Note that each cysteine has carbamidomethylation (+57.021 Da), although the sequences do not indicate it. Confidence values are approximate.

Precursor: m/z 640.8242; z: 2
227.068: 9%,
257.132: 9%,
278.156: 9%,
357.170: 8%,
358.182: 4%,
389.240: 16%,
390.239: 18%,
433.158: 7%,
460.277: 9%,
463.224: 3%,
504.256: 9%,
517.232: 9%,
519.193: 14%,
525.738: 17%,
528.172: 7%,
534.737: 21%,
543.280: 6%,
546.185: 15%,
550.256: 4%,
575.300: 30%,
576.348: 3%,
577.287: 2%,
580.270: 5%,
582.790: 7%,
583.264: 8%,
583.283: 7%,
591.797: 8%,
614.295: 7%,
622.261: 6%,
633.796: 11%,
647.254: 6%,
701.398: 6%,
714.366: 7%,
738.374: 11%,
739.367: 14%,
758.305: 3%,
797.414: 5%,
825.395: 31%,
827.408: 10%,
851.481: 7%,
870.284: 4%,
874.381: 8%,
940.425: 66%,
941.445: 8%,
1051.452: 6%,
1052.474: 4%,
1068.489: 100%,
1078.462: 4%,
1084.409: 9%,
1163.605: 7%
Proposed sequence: VLQDSYN(deam)ALEK
Conf.: very high, 99%
Other possibilities: none in contention
Mods: deamidation on N7
Formula: C56H89N13O21
Monoisotopic mass: 1279.6296 Da
Error: +3.3 ppm
Matched intensity: 53%
Cleavages seen: 7 of 10
Measured neutral mass: 1279.634 Da
Order taken from the database: V1-L2, L9-K11
Ions assigned: 389.24 is y3, 460.28 is y4, 525.74 is y9-H2O^2, 534.74 is y9^2, 543.28 is b5, 575.30 is y5, 738.37 is y6, 825.40 is y7, 874.38 is b8-H2O, 940.43 is y8, 1051.45 is y9-NH3, 1068.49 is y9

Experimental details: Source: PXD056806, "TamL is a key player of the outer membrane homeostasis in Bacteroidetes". The sample comes from Flavobacterium johnsoniae. Conditions of this sample: medium: CYE medium. The digest was prepared with trypsin. Instrument = timsTOF Pro.